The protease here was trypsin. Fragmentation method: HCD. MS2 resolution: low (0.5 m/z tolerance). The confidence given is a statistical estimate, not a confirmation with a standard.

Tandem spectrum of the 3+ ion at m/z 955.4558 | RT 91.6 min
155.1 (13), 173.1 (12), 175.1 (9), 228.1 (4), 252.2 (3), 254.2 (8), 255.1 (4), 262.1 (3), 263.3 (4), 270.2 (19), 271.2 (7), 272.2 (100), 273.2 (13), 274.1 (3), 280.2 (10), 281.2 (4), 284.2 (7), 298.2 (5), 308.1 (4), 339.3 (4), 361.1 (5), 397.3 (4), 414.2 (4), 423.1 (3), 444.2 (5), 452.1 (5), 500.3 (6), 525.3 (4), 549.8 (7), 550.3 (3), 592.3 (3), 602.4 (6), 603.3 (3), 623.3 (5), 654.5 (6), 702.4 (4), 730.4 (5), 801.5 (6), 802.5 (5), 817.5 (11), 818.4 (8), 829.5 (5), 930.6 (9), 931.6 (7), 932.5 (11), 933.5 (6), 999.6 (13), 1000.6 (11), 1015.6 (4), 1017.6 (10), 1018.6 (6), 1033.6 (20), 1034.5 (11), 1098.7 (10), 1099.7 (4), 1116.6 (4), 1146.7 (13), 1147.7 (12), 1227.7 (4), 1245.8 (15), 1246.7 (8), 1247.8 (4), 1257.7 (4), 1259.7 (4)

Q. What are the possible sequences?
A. TPVVQEFESVELSC(cam)IITDSQTNDPR
Est. probability: 99%

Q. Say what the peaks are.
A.
175.1  y1
254.2  y2-H2O
272.2  y2
298.2  b3
397.3  b4
525.3  b5
602.4  y5
654.5  b6
730.4  y6
801.5  b7
817.5  y7
930.6  b8
932.5  y8
933.5  y8 M+1
999.6  b9-H2O
1017.6  b9
1018.6  b9 M+1
1033.6  y9
1034.5  y9 M+1
1098.7  b10-H2O
1116.6  b10
1146.7  y10
1147.7  y10 M+1
1227.7  b11-H2O
1245.8  b11
1246.7  b11 M+1
1259.7  y11

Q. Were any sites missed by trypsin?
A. There are none.